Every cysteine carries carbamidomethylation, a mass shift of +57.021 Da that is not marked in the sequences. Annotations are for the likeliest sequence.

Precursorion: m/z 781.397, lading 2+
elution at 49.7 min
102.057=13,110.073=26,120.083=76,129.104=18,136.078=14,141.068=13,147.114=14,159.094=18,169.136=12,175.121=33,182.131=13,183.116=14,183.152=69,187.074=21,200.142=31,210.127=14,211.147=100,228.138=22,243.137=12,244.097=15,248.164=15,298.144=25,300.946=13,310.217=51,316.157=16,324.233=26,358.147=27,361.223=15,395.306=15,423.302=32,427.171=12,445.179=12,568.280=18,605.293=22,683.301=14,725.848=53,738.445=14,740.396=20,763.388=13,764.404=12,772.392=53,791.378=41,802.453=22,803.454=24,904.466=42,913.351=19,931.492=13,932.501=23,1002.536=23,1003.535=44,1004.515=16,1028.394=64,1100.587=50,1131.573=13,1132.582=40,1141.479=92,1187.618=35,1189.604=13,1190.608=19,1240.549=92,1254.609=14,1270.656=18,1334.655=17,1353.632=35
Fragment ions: 772.39 precursor-H2O^2, 310.22 internal PVL, 1100.59 y9, 1003.54 y8, 904.47 y7, 791.38 y6, 1187.62 y10, 175.12 y1, 200.14 a2, 358.15 b3-NH3, 605.29 y5, 228.14 b2, 159.09 immonium W, 1270.66 y11-CH4SO, 1334.66 y11, 361.22 y3, 210.13 b2-H2O, 102.06 immonium E, 445.18 b4-NH3
Putative IDs: {"QVM[Oxidation]SPVLWEDSVR": "99%"}
PTMs: oxidation on M3; Formula: C68H108N18O22S; Cleavages seen: 9 of 12; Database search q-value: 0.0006; Precursor neutral mass: 1560.779 Da; Order not fixed by the main ion series: Q1-V2, E9-D10, S11-V12
Likely interfering peptide: IPIVLDDDDYTER (2+, m/z 782.39): 211.15 b2, 324.23 b3, 423.30 b4, 568.28 y4, 1028.39 y8, 1141.48 y9, 1240.55 y10, 1353.63 y11

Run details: Sample conditions: material: bacterial cells; medium: meat simulation medium; time: exponential growth phase. enzyme=trypsin. Recorded with HCD fragmentation (instrument: Q Exactive HF-X).